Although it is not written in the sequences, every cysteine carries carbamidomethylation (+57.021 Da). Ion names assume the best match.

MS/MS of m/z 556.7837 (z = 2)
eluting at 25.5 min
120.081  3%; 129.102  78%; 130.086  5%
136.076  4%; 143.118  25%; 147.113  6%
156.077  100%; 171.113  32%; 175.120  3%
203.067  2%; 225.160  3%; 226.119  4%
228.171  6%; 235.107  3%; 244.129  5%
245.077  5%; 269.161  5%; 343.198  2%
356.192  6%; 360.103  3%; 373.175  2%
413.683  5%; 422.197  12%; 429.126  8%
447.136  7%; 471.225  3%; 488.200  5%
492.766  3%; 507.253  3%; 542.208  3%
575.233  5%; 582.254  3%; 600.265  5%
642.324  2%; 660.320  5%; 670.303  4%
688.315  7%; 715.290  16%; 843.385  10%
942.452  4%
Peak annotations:
mz,ion
156.077,y1 +H
269.161,y2 +I
356.192,y3 +S
471.225,y4 +D
600.265,y5 +E
715.290,y6 +D
843.385,y7 +K
422.197,y7^2
942.452,y8 +V
507.253,y9^2 +A
171.113,b2 +VA
582.254,y5-H2O
413.683,y7-NH3^2
143.118,a2
203.067,internal-DS
228.171,internal-VK
244.129,internal-KD
245.077,internal-DE
343.198,internal-VKD
360.103,internal-DED
373.175,internal-KDE
447.136,internal-DEDS
488.200,internal-KDED
Call: VAVKDEDSIH, 99%
Mods: none; Share of listed intensity explained: 65%

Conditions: Cleaved with trypsin. Instrument: Q Exactive, HCD.